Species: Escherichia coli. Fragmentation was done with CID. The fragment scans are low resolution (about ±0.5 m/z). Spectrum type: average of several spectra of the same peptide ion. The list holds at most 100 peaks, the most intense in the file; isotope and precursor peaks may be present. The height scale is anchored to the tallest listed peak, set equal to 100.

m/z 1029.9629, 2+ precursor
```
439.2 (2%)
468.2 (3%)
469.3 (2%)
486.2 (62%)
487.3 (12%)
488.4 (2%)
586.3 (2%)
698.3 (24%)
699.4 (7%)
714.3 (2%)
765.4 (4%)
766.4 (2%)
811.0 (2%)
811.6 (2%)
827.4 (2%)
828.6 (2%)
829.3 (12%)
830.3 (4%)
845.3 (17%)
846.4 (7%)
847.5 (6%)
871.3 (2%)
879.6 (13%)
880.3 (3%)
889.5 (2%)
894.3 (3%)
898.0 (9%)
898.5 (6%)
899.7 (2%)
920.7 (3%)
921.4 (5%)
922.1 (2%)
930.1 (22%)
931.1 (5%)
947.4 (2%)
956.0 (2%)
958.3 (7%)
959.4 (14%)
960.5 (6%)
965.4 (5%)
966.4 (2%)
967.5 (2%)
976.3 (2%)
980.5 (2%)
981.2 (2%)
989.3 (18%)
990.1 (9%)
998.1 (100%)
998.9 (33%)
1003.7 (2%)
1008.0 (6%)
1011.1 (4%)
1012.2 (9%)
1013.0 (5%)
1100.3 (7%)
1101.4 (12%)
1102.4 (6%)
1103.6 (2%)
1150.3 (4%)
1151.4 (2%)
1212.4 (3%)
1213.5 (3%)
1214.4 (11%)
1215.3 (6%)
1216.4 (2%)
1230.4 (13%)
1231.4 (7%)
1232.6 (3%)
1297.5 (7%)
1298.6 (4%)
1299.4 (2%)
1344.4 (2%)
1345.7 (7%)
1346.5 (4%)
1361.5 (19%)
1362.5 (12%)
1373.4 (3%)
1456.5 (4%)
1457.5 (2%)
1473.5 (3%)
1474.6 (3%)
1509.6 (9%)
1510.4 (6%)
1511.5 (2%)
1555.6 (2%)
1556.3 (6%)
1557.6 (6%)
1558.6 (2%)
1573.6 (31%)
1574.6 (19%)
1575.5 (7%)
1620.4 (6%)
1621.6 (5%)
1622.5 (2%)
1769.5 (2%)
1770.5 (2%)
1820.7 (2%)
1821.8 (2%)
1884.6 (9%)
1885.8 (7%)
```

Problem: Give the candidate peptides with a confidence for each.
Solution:
1. TVTHM[Oxidation]QDEAANFPDPVDR [secure, 99%]

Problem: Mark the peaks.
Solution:
y_4: 486.2
b_14: 1573.6
y_6: 698.3
y_16++: 930.1
b_12: 1361.5
b_14 iso1: 1574.6
y_7: 845.3
y_8: 959.4
y_11: 1230.4
y_15++: 879.6
y_10: 1101.4
b_12 iso1: 1362.5
b_7: 829.3
y_4 iso1: 487.3
b_11: 1214.4
b_9-NH3: 1012.2
b_17: 1884.6
y_11 iso1: 1231.4
y_7 iso1: 846.4
b_10: 1100.3
b_8: 958.3
y_6 iso1: 699.4
y_10 iso1: 1102.4
b_11 iso1: 1215.3
y_8 iso1: 960.5
y_13-NH3: 1456.5
b_7 iso1: 830.3
y_13: 1473.5
y_4-H2O: 468.2
y_11-NH3: 1213.5
y_11-H2O: 1212.4
y_13 iso1: 1474.6
b_5: 586.3
b_14-H2O: 1555.6
y_13-NH3 iso1: 1457.5
b_6: 714.3
b_4: 439.2
b_12-NH3: 1344.4

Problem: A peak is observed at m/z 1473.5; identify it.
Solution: m/z 1473.5 = y_13; the last 13 residues (QDEAANFPDPVDR), charge 1+.

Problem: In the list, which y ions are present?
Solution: y4, y6, y7, y8, y10, y11, y13, y15 and y16.

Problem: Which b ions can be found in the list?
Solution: b4, b5, b6, b7, b8, b10, b11, b12, b14 and b17.